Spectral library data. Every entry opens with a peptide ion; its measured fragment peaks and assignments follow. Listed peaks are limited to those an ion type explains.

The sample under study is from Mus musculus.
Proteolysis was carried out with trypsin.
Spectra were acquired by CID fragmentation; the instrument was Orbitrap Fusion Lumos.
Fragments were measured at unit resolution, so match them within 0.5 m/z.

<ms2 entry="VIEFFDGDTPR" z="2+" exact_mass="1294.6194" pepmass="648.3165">
<MZ>213.25 272.24 342.30 373.31 489.32 542.36 545.36 636.41 637.54 639.39 660.38 751.49 807.48 923.54 954.59 1024.68 1083.68 1084.67</MZ>
<int>8 11 8 11 10 12 18 29 8 100 17 10 27 12 32 16 52 12</int>
<assignment>"b2" "y2" "b3" "y3" "b4" "y9++" "y5" "b5" "b5 isotope" "p-H2O++" "y6" "b6" "y7" "b8" "y8" "b9" "y9" "y9 isotope"</assignment>
</ms2>
Confidence in the match: 0.99

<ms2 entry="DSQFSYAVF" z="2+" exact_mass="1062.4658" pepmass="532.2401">
<MZ>166.17 336.25 461.30 499.37 523.60 548.38 565.33 710.42 728.44 733.53 898.56 899.50</MZ>
<int>20 20 18 18 100 14 12 9 28 15 78 13</int>
<assignment>"y1" "y3" "b4-NH3" "y4" "p-H2O++" "b5-NH3" "b5" "b6-H2O" "b6" "y6" "b8" "b8 isotope"</assignment>
</ms2>
Confidence in the match: 0.99